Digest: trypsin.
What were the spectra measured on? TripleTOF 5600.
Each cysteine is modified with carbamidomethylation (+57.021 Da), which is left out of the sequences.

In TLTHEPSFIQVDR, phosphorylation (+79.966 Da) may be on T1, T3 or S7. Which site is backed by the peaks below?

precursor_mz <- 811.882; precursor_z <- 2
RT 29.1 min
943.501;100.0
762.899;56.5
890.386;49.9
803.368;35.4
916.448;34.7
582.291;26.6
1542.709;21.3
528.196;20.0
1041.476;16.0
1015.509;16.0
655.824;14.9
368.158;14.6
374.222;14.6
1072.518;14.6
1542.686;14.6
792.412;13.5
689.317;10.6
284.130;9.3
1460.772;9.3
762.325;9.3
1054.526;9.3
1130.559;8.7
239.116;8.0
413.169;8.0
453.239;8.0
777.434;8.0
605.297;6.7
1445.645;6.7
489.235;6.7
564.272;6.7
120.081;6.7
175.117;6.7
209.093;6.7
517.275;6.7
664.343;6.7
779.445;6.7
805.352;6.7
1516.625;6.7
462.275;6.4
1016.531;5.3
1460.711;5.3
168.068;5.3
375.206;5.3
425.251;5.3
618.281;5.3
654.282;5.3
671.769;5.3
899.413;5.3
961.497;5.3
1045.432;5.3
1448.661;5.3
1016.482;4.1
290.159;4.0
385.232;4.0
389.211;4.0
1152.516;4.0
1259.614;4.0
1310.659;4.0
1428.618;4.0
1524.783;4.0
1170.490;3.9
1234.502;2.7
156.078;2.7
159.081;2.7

The modification sits at S7, so the peptide is TLTHEPS[Phospho]FIQVDR. b4 at 453.239, b5 at 582.291 and y8 at 1041.476 will fit S7 but will not fit T3. b4 at 453.239, b5 at 582.291 and y8 at 1041.476: consistent with S7, not with T1.

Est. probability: 0.98
Marked peaks: 175.117 (y1) | 389.211 (y3) | 517.275 (y4) | 777.434 (y6) | 1041.476 (y8) | 654.282 (y10 2+) | 453.239 (b4) | 582.291 (b5) | 1448.661 (b12) | 943.501 (y8-H3PO4) | 1152.516 (y9-H2O) | 605.297 (y10-H3PO4 2+) | 1310.659 (y11-H3PO4) | 655.824 (y11-H3PO4 2+) | 564.272 (b5-H2O) | 425.251 (a4) | 762.899 (parent-H3PO4 2+) | 803.368 (parent-NH3 2+) | 239.116 (int TH) | 368.158 (int THE) | 120.081 (imm(F))